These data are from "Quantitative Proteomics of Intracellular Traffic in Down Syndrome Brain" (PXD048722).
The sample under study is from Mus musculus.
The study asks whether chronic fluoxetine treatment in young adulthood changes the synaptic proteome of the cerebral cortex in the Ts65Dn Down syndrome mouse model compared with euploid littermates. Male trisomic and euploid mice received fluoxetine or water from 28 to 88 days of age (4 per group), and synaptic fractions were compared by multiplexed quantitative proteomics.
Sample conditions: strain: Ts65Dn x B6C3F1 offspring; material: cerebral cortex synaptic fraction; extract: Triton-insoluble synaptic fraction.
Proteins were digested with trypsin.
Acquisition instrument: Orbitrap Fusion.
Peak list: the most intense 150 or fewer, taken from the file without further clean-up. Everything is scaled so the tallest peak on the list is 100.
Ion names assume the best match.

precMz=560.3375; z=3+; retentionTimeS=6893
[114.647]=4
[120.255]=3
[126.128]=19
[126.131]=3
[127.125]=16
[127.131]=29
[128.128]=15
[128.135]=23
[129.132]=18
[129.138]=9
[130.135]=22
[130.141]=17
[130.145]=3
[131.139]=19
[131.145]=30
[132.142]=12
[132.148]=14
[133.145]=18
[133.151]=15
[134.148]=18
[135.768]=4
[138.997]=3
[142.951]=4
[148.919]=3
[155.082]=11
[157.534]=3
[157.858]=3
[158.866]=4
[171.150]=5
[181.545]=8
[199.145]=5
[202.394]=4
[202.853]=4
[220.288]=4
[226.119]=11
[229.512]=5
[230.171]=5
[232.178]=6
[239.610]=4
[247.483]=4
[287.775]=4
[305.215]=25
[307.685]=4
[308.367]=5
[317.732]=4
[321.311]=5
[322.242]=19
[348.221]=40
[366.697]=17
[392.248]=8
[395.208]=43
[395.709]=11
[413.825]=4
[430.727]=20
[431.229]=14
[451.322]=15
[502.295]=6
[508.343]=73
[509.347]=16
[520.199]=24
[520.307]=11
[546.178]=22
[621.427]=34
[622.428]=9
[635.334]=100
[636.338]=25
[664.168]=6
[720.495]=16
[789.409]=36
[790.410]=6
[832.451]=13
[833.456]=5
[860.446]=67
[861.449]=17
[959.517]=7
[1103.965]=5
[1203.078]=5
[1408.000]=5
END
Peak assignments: 451.322: y1; 508.343: y2; 621.427: y3; 720.495: y4; 392.248: b1; 520.307: b2; 635.334: b3; 789.409: b5; 860.446: b6; 959.517: b7; 502.295: b2-H2O; 832.451: a6; 155.082: internal-PG; 171.150: internal-VV-CO; 199.145: internal-VV; 226.119: internal-PGA; 305.215: whole tag; 126.128: reporter; 126.131: reporter; 127.125: reporter; 127.131: reporter; 128.128: reporter; 128.135: reporter; 129.132: reporter; 129.138: reporter; 130.135: reporter; 130.141: reporter; 130.145: reporter; 131.139: reporter; 131.145: reporter; 132.142: reporter; 132.148: reporter; 133.145: reporter; 133.151: reporter; 134.148: reporter; 509.347: y2 M+1; 622.428: y3 M+1; 636.338: b3 M+1; 790.410: b5 M+1; 833.456: a6 M+1; 861.449: b6 M+1
Shortlist: {"(+304.21)-SQDPGAVVLGK(+304.21)": 0.99}
Modified residues: a TMTpro tag on the N-terminus and a TMTpro tag on K11 | Chemical formula: C62[13C]14H129N15[15N]4O22 | Monoisotopic mass: 1677.9911 Da | Error: -0.2 ppm | Bonds covered: 9 of 10 | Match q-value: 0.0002 | Protein's organism: Mus musculus | Order not shown by the fragments: P4-G5